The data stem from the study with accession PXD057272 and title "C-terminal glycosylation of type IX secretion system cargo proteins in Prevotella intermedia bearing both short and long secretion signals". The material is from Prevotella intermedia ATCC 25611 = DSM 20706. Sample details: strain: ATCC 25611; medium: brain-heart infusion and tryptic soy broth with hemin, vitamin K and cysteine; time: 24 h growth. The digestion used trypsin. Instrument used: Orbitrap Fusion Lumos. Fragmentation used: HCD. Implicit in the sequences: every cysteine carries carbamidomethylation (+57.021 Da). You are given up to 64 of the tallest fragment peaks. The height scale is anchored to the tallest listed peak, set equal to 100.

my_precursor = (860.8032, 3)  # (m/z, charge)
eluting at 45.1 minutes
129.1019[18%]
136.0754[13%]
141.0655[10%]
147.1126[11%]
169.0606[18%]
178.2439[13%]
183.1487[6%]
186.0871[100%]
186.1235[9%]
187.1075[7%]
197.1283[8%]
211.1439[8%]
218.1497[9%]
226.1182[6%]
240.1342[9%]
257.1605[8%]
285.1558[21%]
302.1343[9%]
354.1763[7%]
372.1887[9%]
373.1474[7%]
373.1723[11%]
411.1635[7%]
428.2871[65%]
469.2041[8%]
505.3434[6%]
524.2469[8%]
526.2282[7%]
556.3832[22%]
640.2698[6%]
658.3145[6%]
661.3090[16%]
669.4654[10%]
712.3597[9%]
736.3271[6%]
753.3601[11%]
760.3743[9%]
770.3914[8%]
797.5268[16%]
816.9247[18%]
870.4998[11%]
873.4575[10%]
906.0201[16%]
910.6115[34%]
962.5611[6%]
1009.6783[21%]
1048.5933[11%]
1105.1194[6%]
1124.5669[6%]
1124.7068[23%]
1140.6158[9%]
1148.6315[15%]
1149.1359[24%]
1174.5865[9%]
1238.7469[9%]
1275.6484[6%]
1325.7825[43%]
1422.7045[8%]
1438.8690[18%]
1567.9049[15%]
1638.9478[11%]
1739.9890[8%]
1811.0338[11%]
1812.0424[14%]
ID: ANVSNGNIATAEISNDVLQLKPLAK (very strong)
Modified residues: none; Chemical formula: C111H190N32O38; Precursor mass error: -1.6 ppm; Intensity explained: 76%; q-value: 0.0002; Measured neutral mass: 2579.388 Da; Order not shown by the fragments: A1-N2, N5-N7, P22-L23
Peak annotations:
129.1019[18%] (y1-H2O)
136.0754[13%] (?)
141.0655[10%] (?)
147.1126[11%] (y1)
169.0606[18%] (b2-NH3)
178.2439[13%] (?)
183.1487[6%] (internal PL-CO)
186.0871[100%] (b2)
186.1235[9%] (?)
187.1075[7%] (internal VS)
197.1283[8%] (?)
211.1439[8%] (internal PL)
218.1497[9%] (y2)
226.1182[6%] (?)
240.1342[9%] (?)
257.1605[8%] (a3)
285.1558[21%] (b3)
302.1343[9%] (internal TAE)
354.1763[7%] (b4-H2O)
372.1887[9%] (b4)
373.1474[7%] (internal SNGN)
373.1723[11%] (internal ATAE)
411.1635[7%] (?)
428.2871[65%] (y4)
469.2041[8%] (b5-NH3)
505.3434[6%] (y9(2+))
524.2469[8%] (?)
526.2282[7%] (b6-NH3)
556.3832[22%] (y5)
640.2698[6%] (b7-NH3)
658.3145[6%] (?)
661.3090[16%] (?)
669.4654[10%] (y6)
712.3597[9%] (?)
736.3271[6%] (?)
753.3601[11%] (b8-NH3)
760.3743[9%] (?)
770.3914[8%] (?)
797.5268[16%] (y7)
816.9247[18%] (?)
870.4998[11%] (y16(2+))
873.4575[10%] (?)
906.0201[16%] (y17(2+))
910.6115[34%] (y8)
962.5611[6%] (y18(2+))
1009.6783[21%] (y9)
1048.5933[11%] (?)
1105.1194[6%] (y21(2+))
1124.5669[6%] (?)
1124.7068[23%] (y10)
1140.6158[9%] (?)
1148.6315[15%] (y22(2+))
1149.1359[24%] (y22(2+) isotope)
1174.5865[9%] (?)
1238.7469[9%] (y11)
1275.6484[6%] (?)
1325.7825[43%] (y12)
1422.7045[8%] (?)
1438.8690[18%] (y13)
1567.9049[15%] (y14)
1638.9478[11%] (y15)
1739.9890[8%] (y16)
1811.0338[11%] (y17)
1812.0424[14%] (y17 isotope)